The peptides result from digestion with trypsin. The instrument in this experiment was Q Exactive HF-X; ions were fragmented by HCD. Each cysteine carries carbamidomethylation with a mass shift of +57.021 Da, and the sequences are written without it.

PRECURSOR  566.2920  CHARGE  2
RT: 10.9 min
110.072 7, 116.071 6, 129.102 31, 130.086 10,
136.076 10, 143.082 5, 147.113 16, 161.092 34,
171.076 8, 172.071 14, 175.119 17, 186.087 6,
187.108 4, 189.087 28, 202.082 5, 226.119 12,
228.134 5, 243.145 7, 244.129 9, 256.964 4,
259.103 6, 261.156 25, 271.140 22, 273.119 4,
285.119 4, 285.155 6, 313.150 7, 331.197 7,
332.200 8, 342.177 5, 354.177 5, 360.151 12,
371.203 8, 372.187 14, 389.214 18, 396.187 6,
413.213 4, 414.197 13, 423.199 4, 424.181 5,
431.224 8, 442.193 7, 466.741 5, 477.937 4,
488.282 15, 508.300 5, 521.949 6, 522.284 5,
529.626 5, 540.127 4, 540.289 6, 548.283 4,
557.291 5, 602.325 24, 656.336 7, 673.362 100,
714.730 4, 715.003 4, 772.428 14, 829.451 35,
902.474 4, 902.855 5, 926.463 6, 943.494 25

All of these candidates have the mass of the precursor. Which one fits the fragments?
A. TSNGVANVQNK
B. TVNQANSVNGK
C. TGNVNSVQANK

A, that is, TSNGVANVQNK.

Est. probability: 0.99
Ion assignments: 129.102 -> y1-H2O | 130.086 -> y1-NH3 | 147.113 -> y1 | 161.092 -> a2 | 171.076 -> b2-H2O | 172.071 -> NG internal | 186.087 -> AN internal | 189.087 -> b2 | 202.082 -> SN internal | 228.134 -> VQ internal | 243.145 -> y2-H2O | 244.129 -> y2-NH3 | 259.103 -> SNG internal | 261.156 -> y2 | 271.140 -> NGV internal | 285.119 -> b3-H2O | 285.155 -> VAN internal | 342.177 -> NVQ internal | 360.151 -> b4 | 371.203 -> y3-H2O | 372.187 -> y3-NH3 | 389.214 -> y3 | 413.213 -> ANVQ internal | 442.193 -> b5-NH3 | 488.282 -> y4 | 557.291 -> precursor-H2O++ | 602.325 -> y5 | 656.336 -> y6-NH3 | 673.362 -> y6 | 772.428 -> y7 | 829.451 -> y8 | 926.463 -> y9-NH3 | 943.494 -> y9